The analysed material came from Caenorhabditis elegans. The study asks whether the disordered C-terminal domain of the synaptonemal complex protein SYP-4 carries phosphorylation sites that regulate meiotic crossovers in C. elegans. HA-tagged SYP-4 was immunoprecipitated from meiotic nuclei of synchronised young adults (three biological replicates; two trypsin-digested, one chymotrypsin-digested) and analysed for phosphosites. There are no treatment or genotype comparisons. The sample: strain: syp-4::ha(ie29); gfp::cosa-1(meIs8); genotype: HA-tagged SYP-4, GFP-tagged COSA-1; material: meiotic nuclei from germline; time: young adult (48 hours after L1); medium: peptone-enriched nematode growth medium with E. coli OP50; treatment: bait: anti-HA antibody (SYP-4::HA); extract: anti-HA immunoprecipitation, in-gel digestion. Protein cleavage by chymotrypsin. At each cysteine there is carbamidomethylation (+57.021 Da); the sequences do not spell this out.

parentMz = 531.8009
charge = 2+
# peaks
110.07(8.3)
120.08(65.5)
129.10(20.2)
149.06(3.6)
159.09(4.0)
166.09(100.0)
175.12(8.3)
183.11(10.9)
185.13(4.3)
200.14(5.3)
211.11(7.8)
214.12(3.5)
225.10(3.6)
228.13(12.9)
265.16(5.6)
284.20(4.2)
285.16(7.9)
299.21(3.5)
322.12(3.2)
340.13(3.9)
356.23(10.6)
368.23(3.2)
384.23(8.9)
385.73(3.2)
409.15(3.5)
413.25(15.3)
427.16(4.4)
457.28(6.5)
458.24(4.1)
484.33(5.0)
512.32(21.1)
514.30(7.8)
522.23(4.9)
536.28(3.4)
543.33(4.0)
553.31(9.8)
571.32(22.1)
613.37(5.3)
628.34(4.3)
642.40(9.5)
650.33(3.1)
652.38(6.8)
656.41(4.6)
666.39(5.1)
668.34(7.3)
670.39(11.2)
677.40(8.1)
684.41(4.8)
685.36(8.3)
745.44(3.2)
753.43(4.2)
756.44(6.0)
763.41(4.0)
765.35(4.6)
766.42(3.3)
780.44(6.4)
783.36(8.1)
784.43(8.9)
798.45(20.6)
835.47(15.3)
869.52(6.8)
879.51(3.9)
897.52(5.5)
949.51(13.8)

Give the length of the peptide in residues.
Length: 11 residues.

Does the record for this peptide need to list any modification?
No modification to report.

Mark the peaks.
166.09 y1 +F
265.16 y2 +V
677.40 y7
835.47 y9 +GT
949.51 y10 +N
228.13 b2 +IN
285.16 b3 +G
514.30 b5 +TK
571.32 b6 +G
684.41 b7 +I
798.45 b9 +GG
897.52 b10 +V
211.11 b2-17
553.31 b6-18
666.39 b7-18
780.44 b9-18
879.51 b10-18
200.14 a2
543.33 a6
656.41 a7
869.52 a10
214.12 int. GGV
299.21 int. KGI
356.23 int. KGIG
120.08 immonium F

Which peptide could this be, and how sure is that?
INGTKGIGGVF, 99%

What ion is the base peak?
The m/z 166.09 peak is y1, meaning the last residue (F), charge 1+.

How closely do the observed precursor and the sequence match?
We calculate m/z 531.8007, so the error is +0.3 ppm.

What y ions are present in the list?
y1, y2, y7, y9 and y10.

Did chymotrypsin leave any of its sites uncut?
Missed sites: 0.